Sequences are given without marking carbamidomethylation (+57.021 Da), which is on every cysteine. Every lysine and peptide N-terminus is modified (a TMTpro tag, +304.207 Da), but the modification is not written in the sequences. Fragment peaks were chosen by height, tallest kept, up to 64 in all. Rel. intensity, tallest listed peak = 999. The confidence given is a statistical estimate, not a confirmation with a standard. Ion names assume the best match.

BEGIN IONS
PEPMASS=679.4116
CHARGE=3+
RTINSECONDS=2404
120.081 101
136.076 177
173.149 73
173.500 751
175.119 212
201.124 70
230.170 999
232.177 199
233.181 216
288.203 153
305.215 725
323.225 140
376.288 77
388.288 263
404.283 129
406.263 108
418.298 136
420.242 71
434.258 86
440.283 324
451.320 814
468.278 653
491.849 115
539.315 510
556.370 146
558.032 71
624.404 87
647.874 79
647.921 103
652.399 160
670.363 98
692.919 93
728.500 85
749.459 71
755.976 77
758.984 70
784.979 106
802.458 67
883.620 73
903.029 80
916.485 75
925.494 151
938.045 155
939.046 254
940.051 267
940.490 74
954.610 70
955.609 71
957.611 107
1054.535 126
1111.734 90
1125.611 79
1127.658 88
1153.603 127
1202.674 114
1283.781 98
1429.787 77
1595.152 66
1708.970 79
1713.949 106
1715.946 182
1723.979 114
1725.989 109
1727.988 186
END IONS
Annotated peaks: 451.320 = y1 | 305.215 = whole tag | 468.278 = b1 | 539.315 = b2 | 440.283 = a1 | 136.076 = imm Y | 652.399 = b3 | 925.494 = b6 | 556.370 = y4(2+) | 1153.603 = b8 | 1054.535 = b7 | 491.849 = y3(2+) | 784.979 = y9(2+) | 1283.781 = y6 | 692.919 = y7(2+) | 1111.734 = y4 | 624.404 = a3 | 1125.611 = a8 | 883.620 = y2 | 749.459 = y8(2+)
Assignment: YALTGDEVKK
P(correct): 99%
Calculated monoisotopic mass: 2035.2135 Da
Matched intensity: 41%

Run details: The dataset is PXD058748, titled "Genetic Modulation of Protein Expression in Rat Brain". The biological source of the sample is Rattus norvegicus. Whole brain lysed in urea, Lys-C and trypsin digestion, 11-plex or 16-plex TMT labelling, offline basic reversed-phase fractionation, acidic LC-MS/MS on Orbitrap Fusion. Sample details: material: whole brain. For digestion, trypsin was used. Fragmentation: HCD; instrument: Orbitrap Fusion.